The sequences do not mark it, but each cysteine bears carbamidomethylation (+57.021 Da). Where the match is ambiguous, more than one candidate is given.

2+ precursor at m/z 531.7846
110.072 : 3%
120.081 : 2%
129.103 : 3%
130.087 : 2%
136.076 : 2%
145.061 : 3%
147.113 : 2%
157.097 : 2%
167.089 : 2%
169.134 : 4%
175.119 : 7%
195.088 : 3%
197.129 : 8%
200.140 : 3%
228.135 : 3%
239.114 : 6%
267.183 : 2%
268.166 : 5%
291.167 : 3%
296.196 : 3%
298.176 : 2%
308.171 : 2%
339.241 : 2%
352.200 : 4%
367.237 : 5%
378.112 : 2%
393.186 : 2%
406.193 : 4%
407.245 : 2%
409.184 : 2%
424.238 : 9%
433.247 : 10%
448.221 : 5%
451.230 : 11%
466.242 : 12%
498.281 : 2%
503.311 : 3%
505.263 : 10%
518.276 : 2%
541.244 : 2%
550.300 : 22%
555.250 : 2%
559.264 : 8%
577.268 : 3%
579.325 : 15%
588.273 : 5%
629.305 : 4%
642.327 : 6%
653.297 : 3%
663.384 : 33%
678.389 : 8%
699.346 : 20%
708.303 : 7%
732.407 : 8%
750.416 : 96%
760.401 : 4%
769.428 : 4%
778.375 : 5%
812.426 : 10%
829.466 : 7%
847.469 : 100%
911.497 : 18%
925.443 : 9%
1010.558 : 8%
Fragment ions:
175.12 → y1
451.23 → y3
550.30 → y4
663.38 → y5
750.42 → y6
847.47 → y7
424.24 → y7++
145.06 → b2
732.41 → y6-H2O
829.47 → y7-H2O
298.18 → int. PSL
120.08 → imm. F
Possible peptides:
* SGAPSLVFER	0.99
Modifications: none; Monoisotopic mass: 1061.5506 Da; Share of listed intensity explained: 53%; Backbone bonds with an ion: 7 of 9; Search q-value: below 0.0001; Protein: WD domain, G-beta repeat-containing protein (BN1205_083310, B9PTP8); Protein positions: 475-484; Residues the ladder does not order: S1-G2, F8-E9

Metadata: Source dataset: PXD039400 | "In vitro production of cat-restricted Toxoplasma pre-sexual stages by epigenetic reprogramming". Species in the dataset: Homo sapiens and Toxoplasma gondii RH. Sample conditions: strain: RH AP2XII-1 mAID / AP2XI-2 mAID; material: infected human foreskin fibroblast cells; genotype: AP2XII-1 and AP2XI-2 conditional double knockdown (auxin-inducible degron); treatment: indole-3-acetic acid (AP2 depletion); time: 48 h; medium: DMEM with 10% fetal bovine serum. enzyme=trypsin. Analysis was carried out on Q Exactive HF.